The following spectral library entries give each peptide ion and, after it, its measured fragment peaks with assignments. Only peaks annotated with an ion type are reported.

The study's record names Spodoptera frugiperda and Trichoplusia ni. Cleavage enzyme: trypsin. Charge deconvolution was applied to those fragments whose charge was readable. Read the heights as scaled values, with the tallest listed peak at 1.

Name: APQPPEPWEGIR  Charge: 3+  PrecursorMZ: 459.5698
158.092	0.047 y1-NH3
159.092	0.277 Imm-W
175.119	0.312 y1
198.124	0.068 int PQ-CO
226.119	0.225 int PQ
227.102	0.091 int PE
256.145	0.074 int PW-CO
284.139	0.081 int PW
297.158	0.048 b3
324.155	0.351 int PPE
345.224	0.466 y3
394.208	0.200 b4
456.258	0.079 y4-H2O
474.268	0.845 y4
491.256	0.190 b5
620.301	0.347 b6
660.349	0.646 y5
757.400	1.000 y6
Confidence in the match: 0.99

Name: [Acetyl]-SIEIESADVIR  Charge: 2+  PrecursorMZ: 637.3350
175.119	0.174 y1
215.139	0.084 a2
225.123	0.364 b2-H2O
243.134	0.348 b2
288.204	0.083 y2
372.177	0.477 b3
387.273	0.133 y3
502.295	0.091 y4
573.342	0.152 y5
660.369	0.497 y6
771.395	0.122 y7-H2O
789.410	1.000 y7
902.497	0.935 y8
1013.532	0.089 y9-H2O
1031.537	0.358 y9
Confidence in the match: 0.99

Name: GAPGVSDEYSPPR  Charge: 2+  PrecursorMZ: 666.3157
127.086	0.017 int PG-CO
155.082	0.262 int PG
175.119	0.036 y1
254.149	0.166 int PGV
272.171	0.018 y2
283.140	0.047 b4
332.109	0.012 int SDE
341.182	0.048 int PGVS
352.199	0.058 y3-NH3
354.214	0.048 a5
369.224	0.188 y3
382.210	0.045 b5
585.250	0.017 int PGVSDE
619.322	0.193 y5
730.349	0.014 y6-H2O
748.363	0.304 y6
863.387	0.276 y7
932.410	0.030 y8-H2O
950.423	0.989 y8
1049.492	0.195 y9
1106.512	0.544 y10
1185.550	0.050 y11-H2O
1203.565	1.000 y11
Confidence in the match: 0.99

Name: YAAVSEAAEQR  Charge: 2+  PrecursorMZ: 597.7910
136.076	0.237 Imm-Y
175.120	0.038 y1
207.114	0.241 a2
235.108	0.409 b2
303.178	0.065 y2
306.146	0.301 b3
503.257	0.065 y4
574.291	0.210 y5
703.339	0.141 y6
790.371	1.000 y7
889.433	0.268 y8
960.477	0.337 y9
1031.507	0.043 y10
Confidence in the match: 0.99